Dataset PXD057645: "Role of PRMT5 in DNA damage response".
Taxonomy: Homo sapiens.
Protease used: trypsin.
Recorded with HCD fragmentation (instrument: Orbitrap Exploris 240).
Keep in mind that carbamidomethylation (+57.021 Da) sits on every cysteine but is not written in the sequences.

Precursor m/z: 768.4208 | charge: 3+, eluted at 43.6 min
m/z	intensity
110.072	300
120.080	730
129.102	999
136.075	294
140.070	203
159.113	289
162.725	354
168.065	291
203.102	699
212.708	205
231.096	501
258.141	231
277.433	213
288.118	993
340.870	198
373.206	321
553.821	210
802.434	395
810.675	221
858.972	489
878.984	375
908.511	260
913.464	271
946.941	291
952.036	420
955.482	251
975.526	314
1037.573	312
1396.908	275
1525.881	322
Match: TEGLSVLSQAMAVIKEKIEEK
Conf.: 90%
Elemental formula: C100H175N25O34S
Mass error: -2.1 ppm
Share of listed intensity explained: 44%
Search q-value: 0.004
Protein match: Eukaryotic translation initiation factor 2 subunit 1 (EIF2S1, P05198)
Location: 245-265
Protein's organism: Homo sapiens
Neutral mass: 2302.241 Da
Assignments: 129.102 -> y1-H2O, 203.102 -> y3^2+, 231.096 -> b2, 258.141 -> y2-H2O, 288.118 -> b3, 802.434 -> y14^2+, 858.972 -> y15^2+, 908.511 -> y16^2+, 952.036 -> y17^2+